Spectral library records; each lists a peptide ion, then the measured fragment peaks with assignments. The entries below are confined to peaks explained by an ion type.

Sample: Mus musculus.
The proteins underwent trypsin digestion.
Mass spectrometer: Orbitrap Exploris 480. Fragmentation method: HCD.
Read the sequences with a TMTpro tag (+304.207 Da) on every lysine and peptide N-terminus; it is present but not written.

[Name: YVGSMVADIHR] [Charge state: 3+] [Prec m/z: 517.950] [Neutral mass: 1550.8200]
mass,relative abundance,Annotation
104.05,0.44,imm M
110.07,0.39,imm H
112.09,0.03,imm R-NH3
136.08,0.03,imm Y
143.12,0.05,int VA-CO
158.09,0.06,y1-NH3
171.11,0.03,int VA
175.12,0.56,y1
191.09,0.04,int SM-CO
203.12,0.07,int MV-CO
219.08,0.03,int SM
223.16,0.02,int IH-CO
231.12,0.02,int MV
251.15,0.06,int IH
286.14,0.05,int VAD
294.17,0.03,y2-H2O
295.15,0.18,y2-NH3
305.21,0.09,tag ion
306.17,0.05,y5²⁺
312.18,0.15,y2
408.24,0.08,y3-NH3
425.26,0.76,y3
437.22,0.05,int ADIH
440.28,0.24,a1
468.28,0.79,b1
523.26,0.05,y4-NH3
539.35,0.03,a2
540.29,0.34,y4
567.35,0.28,b2
593.32,0.02,y5-H2O
594.30,0.07,y5-NH3
611.33,0.86,y5
624.37,0.49,b3
683.41,0.27,a4
693.39,0.36,b4-H2O
710.40,0.53,y6
711.40,1.00,b4
814.45,0.09,a5
824.44,0.07,b5-H2O
841.44,0.10,y7
842.44,0.25,b5
928.47,0.03,y8
985.49,0.04,y9
Estimated confidence: 0.99

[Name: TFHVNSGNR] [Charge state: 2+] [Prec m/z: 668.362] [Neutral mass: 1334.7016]
mass,relative abundance,Annotation
110.07,1.00,imm H
112.09,0.20,imm R-NH3
158.09,0.16,y1-NH3
175.12,0.77,y1
272.14,0.21,y2-NH3
305.21,0.32,tag ion
346.18,0.20,y3
378.27,0.14,a1
384.20,0.23,int FHV
395.23,0.16,b4²⁺
406.26,0.50,b1
416.19,0.12,y4-NH3
433.22,0.38,y4
452.26,0.22,b5²⁺
525.34,0.11,a2
529.26,0.15,y5-H2O
530.23,0.44,y5-NH3
547.26,0.44,y5
553.33,0.70,b2
628.32,0.14,y6-H2O
646.33,0.40,y6
659.85,0.18,p-NH3²⁺
662.40,0.33,a3
690.39,0.68,b3
761.47,0.13,a4
766.36,0.24,y7-NH3
783.39,0.55,y7
789.46,0.15,b4
913.43,0.13,y8-NH3
930.46,0.55,y8
Estimated confidence: 0.99

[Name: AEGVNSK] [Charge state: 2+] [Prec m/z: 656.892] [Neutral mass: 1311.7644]
mass,relative abundance,Annotation
305.21,0.93,tag ion
348.26,0.35,a1
376.25,1.00,b1
451.32,0.66,y1
477.30,0.11,a2
505.30,0.67,b2
538.35,0.64,y2
562.32,0.65,b3
633.39,0.41,a4
635.37,0.08,y3-NH3
647.89,0.04,p-H2O²⁺
648.38,0.04,p-NH3²⁺
652.40,0.88,y3
661.39,0.79,b4
747.43,0.04,a5
751.47,0.17,y4
775.43,0.71,b5
808.49,0.61,y5
834.47,0.09,a6
844.45,0.09,b6-H2O
862.46,0.34,b6
919.52,0.05,y6-H2O
937.53,0.41,y6
Estimated confidence: 0.99